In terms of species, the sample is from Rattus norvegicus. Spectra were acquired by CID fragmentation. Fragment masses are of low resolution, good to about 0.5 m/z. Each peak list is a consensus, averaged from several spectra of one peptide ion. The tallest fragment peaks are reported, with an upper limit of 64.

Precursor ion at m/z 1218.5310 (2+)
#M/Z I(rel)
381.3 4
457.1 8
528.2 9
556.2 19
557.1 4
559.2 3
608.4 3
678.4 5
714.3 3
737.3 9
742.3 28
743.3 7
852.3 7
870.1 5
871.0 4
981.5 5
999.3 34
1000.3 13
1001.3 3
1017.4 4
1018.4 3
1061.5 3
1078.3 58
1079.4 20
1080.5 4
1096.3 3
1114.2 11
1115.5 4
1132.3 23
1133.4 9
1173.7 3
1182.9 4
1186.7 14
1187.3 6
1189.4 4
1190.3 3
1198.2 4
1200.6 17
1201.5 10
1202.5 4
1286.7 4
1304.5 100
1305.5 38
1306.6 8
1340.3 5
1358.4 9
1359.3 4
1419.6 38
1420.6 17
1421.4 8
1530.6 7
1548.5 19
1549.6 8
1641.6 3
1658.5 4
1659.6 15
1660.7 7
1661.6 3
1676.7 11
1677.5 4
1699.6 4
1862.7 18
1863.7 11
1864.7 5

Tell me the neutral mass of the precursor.
2435.047 Da, i.e. (m/z − 1.00728) × 2.

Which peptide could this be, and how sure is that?
EPTM[+15.9949]VWQEDPEPEDENLYAK [very high]

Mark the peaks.
ion	m/z
y3	381.3
b4-H2O	457.1
b5-H2O	556.2
b5-H2O M+1	557.1
y5	608.4
y6	737.3
b6-H2O	742.3
b6-H2O M+1	743.3
y7	852.3
b7-H2O	870.1
b7-H2O M+1	871.0
b8-H2O	999.3
b8	1017.4
b8 M+1	1018.4
y9-NH3	1061.5
y9	1078.3
y9 M+1	1079.4
b9-H2O	1114.2
b9-NH3	1115.5
b9	1132.3
b9 M+1	1133.4
y10-H2O	1189.4
y10-H2O M+1	1190.3
y11	1304.5
y11 M+1	1305.5
b11-H2O	1340.3
b11	1358.4
b11 M+1	1359.3
y12	1419.6
y12 M+1	1420.6
y13-H2O	1530.6
y13	1548.5
y13 M+1	1549.6
y14-H2O	1658.5
y14-NH3	1659.6
y14-NH3 M+1	1660.7
y14	1676.7
y14 M+1	1677.5
b14	1699.6
y15	1862.7
y15 M+1	1863.7

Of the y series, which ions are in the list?
y3, y5, y6, y7, y9, y11, y12, y13, y14 and y15.

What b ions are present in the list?
b8, b9, b11 and b14.

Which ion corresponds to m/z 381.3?
The peak at m/z 381.3 comes from y3, that is, the last 3 residues (YAK), charge 1+.